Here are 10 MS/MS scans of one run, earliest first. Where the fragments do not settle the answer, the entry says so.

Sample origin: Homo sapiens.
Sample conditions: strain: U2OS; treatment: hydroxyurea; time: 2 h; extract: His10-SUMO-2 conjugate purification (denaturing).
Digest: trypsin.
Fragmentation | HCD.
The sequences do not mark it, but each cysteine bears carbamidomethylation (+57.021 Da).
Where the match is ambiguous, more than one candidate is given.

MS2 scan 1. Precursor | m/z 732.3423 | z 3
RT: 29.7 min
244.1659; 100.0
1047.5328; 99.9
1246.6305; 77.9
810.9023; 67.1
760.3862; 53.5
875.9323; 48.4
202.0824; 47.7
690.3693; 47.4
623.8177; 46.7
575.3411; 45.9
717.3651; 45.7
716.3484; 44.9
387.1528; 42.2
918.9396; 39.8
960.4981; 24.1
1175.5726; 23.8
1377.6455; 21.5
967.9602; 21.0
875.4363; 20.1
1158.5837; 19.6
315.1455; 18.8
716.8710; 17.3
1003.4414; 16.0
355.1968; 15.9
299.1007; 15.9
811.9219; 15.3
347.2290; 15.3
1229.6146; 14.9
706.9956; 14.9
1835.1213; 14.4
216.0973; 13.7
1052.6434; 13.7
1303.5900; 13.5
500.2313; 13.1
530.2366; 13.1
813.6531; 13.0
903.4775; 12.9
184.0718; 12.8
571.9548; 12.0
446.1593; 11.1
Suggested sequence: [Acetyl]-SNDSETSSVAQSGSESKVEPK (prob. 90%)
Mods: acetylation on the N-terminus | Elemental formula: C87H143N25O41 | Theoretical neutral mass: 2193.9873 Da | Cleavages seen: 11 of 20
Marked peaks: 244.1659 is y2+ | 1047.5328 is y10+ | 1246.6305 is y12+ | 810.9023 is y16++ | 760.3862 is y15++ | 623.8177 is y12++ | 918.9396 is y18++ | 960.4981 is y9+ | 1175.5726 is y11+ | 967.9602 is y19-NH3++ | 875.4363 is y17++ | 1158.5837 is y11-NH3+ | 716.8710 is y14++ | 355.1968 is y3-H2O+ | 1229.6146 is y12-NH3+ | 216.0973 is a2+ | 903.4775 is y8+ | 446.1593 is b4+

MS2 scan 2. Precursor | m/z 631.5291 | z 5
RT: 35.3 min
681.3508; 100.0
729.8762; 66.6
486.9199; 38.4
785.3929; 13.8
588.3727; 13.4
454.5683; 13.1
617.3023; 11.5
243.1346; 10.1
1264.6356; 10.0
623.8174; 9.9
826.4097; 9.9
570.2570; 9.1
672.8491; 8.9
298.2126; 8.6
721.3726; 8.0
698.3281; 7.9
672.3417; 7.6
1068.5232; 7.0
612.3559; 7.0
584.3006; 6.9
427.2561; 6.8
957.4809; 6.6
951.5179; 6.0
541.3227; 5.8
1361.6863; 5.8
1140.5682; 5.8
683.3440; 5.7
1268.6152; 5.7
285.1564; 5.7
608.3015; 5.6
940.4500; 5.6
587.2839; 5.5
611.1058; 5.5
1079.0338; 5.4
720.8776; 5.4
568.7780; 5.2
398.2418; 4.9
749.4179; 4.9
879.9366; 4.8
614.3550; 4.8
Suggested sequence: ALIESLNQKPQTAGDQPPPTDTTHATHRK via the M+1 peak (prob. 90%)
Mods: none | Elemental formula: C134H218N42O46 | Theoretical neutral mass: 3151.6010 Da | Cleavages seen: 11 of 28
Marked peaks: 681.3508 is y12++ | 729.8762 is y13++ | 486.9199 is y13+++ | 785.3929 is y14-NH3++ | 454.5683 is y12+++ | 243.1346 is internal IE | 1264.6356 is y11+ | 623.8174 is y11-H2O++ | 672.8491 is y12-NH3++ | 298.2126 is b3+ | 721.3726 is y13-NH3++ | 672.3417 is y12-H2O++ | 612.3559 is y5+ | 584.3006 is y10++ | 427.2561 is b4+ | 951.5179 is y8+ | 541.3227 is y4+ | 1361.6863 is y12+ | 720.8776 is y13-H2O++ | 749.4179 is y6+ | 879.9366 is y16++

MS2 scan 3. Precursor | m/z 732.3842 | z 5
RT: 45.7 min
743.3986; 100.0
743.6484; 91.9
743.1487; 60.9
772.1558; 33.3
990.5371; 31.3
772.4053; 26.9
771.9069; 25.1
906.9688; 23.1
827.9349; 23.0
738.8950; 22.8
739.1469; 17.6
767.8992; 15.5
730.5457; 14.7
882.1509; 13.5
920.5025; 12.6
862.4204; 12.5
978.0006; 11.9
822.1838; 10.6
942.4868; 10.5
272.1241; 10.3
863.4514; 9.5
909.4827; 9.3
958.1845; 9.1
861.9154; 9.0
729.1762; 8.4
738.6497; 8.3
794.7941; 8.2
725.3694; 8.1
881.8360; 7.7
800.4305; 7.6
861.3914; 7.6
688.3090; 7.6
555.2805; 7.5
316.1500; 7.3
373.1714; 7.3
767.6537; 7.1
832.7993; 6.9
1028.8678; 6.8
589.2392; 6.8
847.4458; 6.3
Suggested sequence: VGDTSLDPNDFDFTVTGRGSPSRREQKPPKKPK via the M+1 peak (prob. 60%)
Marked peaks: 990.5371 is y26+++ | 272.1241 is b3+ | 958.1845 is y25+++ | 881.8360 is y23+++ | 688.3090 is b7+ | 555.2805 is b6-H2O+ | 373.1714 is b4+ | 832.7993 is y22+++ | 1028.8678 is y27+++

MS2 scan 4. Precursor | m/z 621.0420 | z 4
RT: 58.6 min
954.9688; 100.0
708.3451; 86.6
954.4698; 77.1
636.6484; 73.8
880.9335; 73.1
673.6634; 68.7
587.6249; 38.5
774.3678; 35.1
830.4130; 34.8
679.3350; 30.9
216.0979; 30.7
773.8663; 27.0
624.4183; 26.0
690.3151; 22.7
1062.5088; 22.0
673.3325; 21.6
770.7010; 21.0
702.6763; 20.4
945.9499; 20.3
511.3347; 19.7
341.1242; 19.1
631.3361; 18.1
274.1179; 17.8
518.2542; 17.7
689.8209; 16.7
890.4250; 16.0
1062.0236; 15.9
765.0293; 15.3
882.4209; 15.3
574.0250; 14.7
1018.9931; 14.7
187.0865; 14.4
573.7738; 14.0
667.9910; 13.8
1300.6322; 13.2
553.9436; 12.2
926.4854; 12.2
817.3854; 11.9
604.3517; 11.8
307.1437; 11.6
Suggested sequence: GDWSQFTLWQQGRRNENACK (prob. 90%)
Mods: only the fixed ones | Elemental formula: C106H157N35O33S | Theoretical neutral mass: 2480.1404 Da | Cleavages seen: 7 of 19
Marked peaks: 954.9688 is y15++ iso1 | 708.3451 is y17+++ | 954.4698 is y15++ | 636.6484 is y15+++ | 880.9335 is y14++ | 587.6249 is y14+++ | 774.3678 is y12++ iso1 | 830.4130 is y13++ | 679.3350 is y16+++ | 216.0979 is internal SQ | 773.8663 is y12++ | 945.9499 is y15-NH3++ | 341.1242 is b3-H2O+ | 274.1179 is internal WS | 1062.0236 is y17++ | 553.9436 is y13+++ | 307.1437 is y2+

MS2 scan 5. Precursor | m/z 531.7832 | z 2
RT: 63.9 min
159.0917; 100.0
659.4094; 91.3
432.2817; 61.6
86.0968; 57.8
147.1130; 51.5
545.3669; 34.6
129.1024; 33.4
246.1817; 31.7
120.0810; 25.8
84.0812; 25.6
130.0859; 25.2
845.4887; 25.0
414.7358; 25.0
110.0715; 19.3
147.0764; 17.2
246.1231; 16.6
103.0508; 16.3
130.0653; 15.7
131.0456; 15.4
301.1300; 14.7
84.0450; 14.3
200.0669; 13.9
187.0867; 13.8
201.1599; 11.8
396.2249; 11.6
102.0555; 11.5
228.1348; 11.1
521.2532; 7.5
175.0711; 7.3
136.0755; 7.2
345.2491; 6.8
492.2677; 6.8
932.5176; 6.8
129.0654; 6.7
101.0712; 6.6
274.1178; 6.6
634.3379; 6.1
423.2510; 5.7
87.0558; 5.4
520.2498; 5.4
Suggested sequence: [Carbamyl]-SSWNISVVK (prob. 99%)
Mods: carbamylation on the N-terminus | Elemental formula: C47H75N13O15 | Theoretical neutral mass: 1061.5506 Da | Cleavages seen: 8 of 8
Marked peaks: 159.0917 is imm. W | 659.4094 is y6+ | 432.2817 is y4+ | 86.0968 is imm. L/I | 147.1130 is y1+ | 545.3669 is y5+ | 129.1024 is y1-H2O+ | 246.1817 is y2+ | 84.0812 is imm. K-NH3 | 130.0859 is y1-NH3+ | 845.4887 is y7+ | 414.7358 is y7-NH3++ | 246.1231 is internal SW-CO | 103.0508 is a1+ | 131.0456 is b1+ | 301.1300 is internal WN | 200.0669 is b2-H2O+ | 228.1348 is internal NI | 345.2491 is y3+ | 932.5176 is y8+ | 274.1178 is internal SW | 423.2510 is y7++ | 87.0558 is imm. N

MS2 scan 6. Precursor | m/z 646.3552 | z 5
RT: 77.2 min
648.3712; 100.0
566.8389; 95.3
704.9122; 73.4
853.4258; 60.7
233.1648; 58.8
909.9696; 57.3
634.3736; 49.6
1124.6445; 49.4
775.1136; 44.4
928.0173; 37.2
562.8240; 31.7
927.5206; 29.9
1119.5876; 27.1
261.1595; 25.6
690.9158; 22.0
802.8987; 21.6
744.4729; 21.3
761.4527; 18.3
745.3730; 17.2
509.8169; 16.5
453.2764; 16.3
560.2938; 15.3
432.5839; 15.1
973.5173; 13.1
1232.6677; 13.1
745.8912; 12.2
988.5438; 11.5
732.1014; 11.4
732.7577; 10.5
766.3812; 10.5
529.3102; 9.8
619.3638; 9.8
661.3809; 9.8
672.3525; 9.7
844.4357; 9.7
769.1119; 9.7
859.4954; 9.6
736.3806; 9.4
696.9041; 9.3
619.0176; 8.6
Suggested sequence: RRKPAPAQLNYLLTDEQIMEDLRTLNK via the M+1 peak (prob. 90%)
Mods: none | Elemental formula: C140H236N42O43S | Theoretical neutral mass: 3225.7292 Da | Cleavages seen: 13 of 26
Marked peaks: 648.3712 is b11++ | 566.8389 is b10++ | 704.9122 is b12++ | 853.4258 is y14++ | 909.9696 is y15++ | 1119.5876 is y9+ | 261.1595 is y2+ | 802.8987 is y13++ | 744.4729 is y6+ | 761.4527 is b13++ | 509.8169 is b9++ | 453.2764 is b8++ | 560.2938 is y9++ | 432.5839 is b11+++ | 1232.6677 is y10+ | 988.5438 is y8+ | 672.3525 is y11-NH3++ | 859.4954 is y7+ | 736.3806 is y12-H2O++

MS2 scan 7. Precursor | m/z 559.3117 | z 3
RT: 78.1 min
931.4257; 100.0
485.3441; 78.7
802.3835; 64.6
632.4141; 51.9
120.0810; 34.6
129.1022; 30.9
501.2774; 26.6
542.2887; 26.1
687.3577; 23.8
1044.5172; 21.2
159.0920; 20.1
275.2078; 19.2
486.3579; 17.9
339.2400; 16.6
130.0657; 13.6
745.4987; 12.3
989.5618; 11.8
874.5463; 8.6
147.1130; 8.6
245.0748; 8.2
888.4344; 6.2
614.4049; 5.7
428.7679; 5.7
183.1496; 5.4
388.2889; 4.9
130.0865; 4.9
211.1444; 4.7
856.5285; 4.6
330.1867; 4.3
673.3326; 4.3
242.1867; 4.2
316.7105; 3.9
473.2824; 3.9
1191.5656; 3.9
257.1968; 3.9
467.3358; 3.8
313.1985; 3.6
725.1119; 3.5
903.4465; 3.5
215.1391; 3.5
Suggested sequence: [Carbamyl]-LRSTWDEIFPLKK (prob. 99%)
Mods: carbamylation on the N-terminus | Elemental formula: C78H122N20O21 | Theoretical neutral mass: 1674.9093 Da | Cleavages seen: 10 of 12
Marked peaks: 931.4257 is b7+ | 485.3441 is y4+ | 802.3835 is b6+ | 632.4141 is y5+ | 120.0810 is imm. F | 129.1022 is a1+ | 501.2774 is b4+ | 687.3577 is b5+ | 1044.5172 is b8+ | 159.0920 is imm. W | 275.2078 is y2+ | 339.2400 is internal PLK | 745.4987 is y6+ | 989.5618 is y8+ | 874.5463 is y7+ | 147.1130 is y1+ | 245.0748 is internal DE | 428.7679 is y7-H2O++ | 183.1496 is internal PL-CO | 388.2889 is y3+ | 130.0865 is y1-NH3+ | 211.1444 is internal PL | 856.5285 is y7-H2O+ | 242.1867 is internal LK | 316.7105 is y5++ | 473.2824 is a4+ | 257.1968 is y2-H2O+ | 467.3358 is y4-H2O+ | 313.1985 is b2+

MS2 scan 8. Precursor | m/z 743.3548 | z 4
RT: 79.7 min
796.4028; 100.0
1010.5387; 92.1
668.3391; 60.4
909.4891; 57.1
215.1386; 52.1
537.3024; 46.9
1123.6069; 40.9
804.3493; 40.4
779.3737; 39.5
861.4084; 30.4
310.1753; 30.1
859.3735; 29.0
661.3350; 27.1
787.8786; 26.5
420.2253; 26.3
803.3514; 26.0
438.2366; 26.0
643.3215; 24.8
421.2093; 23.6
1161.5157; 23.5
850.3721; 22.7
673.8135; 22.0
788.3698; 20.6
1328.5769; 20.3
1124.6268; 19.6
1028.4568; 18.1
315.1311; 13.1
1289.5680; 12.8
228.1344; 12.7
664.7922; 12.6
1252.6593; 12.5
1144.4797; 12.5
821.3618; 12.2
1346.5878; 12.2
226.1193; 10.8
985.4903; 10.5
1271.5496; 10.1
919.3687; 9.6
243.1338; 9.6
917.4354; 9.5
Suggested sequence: EIDFRCPQDQGWNAEITLQMVQYK via the M+1 peak (prob. 90%)
Mods: only the fixed ones | Elemental formula: C130H197N35O41S2 | Theoretical neutral mass: 2968.3848 Da | Cleavages seen: 15 of 23
Marked peaks: 796.4028 is y6+ | 1010.5387 is y8+ | 668.3391 is y5+ | 909.4891 is y7+ | 215.1386 is a2+ | 537.3024 is y4+ | 1123.6069 is y9+ | 804.3493 is b6-NH3+ | 779.3737 is y6-NH3+ | 310.1753 is y2+ | 859.3735 is b14++ | 661.3350 is b5+ | 420.2253 is y3-H2O+ | 803.3514 is b6-H2O+ | 438.2366 is y3+ | 643.3215 is b5-H2O+ | 421.2093 is y3-NH3+ | 1161.5157 is b9+ | 850.3721 is b14-H2O++ | 1328.5769 is b11-H2O+ | 1028.4568 is b8-H2O+ | 315.1311 is internal NAE | 1289.5680 is b10+ | 228.1344 is internal VQ | 664.7922 is b11-H2O++ | 1252.6593 is y10+ | 1144.4797 is b9-NH3+ | 821.3618 is b6+ | 1346.5878 is b11+ | 226.1193 is internal PQ | 1271.5496 is b10-H2O+ | 243.1338 is b2+

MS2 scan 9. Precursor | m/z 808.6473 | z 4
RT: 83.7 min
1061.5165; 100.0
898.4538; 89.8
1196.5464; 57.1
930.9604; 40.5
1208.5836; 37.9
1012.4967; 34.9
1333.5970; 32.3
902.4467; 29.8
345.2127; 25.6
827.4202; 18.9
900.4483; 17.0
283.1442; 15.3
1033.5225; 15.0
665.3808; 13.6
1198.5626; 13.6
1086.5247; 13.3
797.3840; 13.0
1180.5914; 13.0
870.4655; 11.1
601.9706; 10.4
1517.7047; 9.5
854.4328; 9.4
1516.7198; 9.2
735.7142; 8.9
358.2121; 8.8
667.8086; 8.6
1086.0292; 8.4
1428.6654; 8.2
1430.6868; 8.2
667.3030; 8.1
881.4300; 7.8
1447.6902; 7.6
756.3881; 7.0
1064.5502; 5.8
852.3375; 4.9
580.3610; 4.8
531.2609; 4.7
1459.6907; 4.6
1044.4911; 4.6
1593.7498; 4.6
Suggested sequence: [Carbamyl]-VWVRDGAAYFYGPIFIHPEETEHEPTK (prob. 90%)
Mods: carbamylation on the N-terminus | Elemental formula: C151H211N37O43 | Theoretical neutral mass: 3230.5461 Da | Cleavages seen: 11 of 26
Marked peaks: 1061.5165 is b9+ | 898.4538 is b8+ | 1196.5464 is y10+ | 930.9604 is y16++ | 1208.5836 is b10+ | 1012.4967 is y17++ | 1333.5970 is y11+ | 902.4467 is y15++ | 345.2127 is y3+ | 827.4202 is b7+ | 1033.5225 is a9+ | 1086.5247 is y18++ iso1 | 797.3840 is y13++ | 1180.5914 is a10+ | 601.9706 is y15+++ | 358.2121 is internal PIF | 667.8086 is y11++ iso1 | 1086.0292 is y18++ | 1428.6654 is b12+ | 667.3030 is y11++ | 881.4300 is b8-NH3+ | 756.3881 is b6+ | 531.2609 is b9++ | 1044.4911 is b9-NH3+ | 1593.7498 is y13+

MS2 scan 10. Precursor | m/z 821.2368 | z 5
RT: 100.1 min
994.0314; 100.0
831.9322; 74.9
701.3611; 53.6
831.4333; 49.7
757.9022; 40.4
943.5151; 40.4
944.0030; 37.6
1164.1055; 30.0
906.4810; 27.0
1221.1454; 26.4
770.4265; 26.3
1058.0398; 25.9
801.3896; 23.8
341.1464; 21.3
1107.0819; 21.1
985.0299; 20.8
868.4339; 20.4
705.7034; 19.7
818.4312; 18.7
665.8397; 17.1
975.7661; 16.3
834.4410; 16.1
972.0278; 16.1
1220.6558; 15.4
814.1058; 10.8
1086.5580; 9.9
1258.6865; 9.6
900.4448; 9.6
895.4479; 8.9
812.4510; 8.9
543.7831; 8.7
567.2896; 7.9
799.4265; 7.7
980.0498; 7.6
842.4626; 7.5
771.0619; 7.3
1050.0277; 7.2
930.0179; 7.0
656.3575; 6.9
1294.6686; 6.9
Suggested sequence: TTQEAERILLRTQTPFTPENLFLAMLSVVHCNSRK via the M+1 peak (prob. 90%)
Mods: only the fixed ones | Elemental formula: C179H294N52O54S2 | Theoretical neutral mass: 4100.1299 Da | Cleavages seen: 11 of 34
Marked peaks: 994.0314 is b17++ | 831.9322 is y14++ iso1 | 701.3611 is y12++ | 831.4333 is y14++ | 757.9022 is y13++ | 943.5151 is b16++ | 1164.1055 is b20++ | 1058.0398 is y18++ | 801.3896 is y6+ | 341.1464 is internal PEN | 1107.0819 is b19++ | 985.0299 is b17-H2O++ | 705.7034 is y18+++ | 665.8397 is y11++ | 1220.6558 is b21++ | 814.1058 is b21+++ | 1086.5580 is y9+ | 900.4448 is y7+ | 812.4510 is b14-H2O++ | 543.7831 is y9++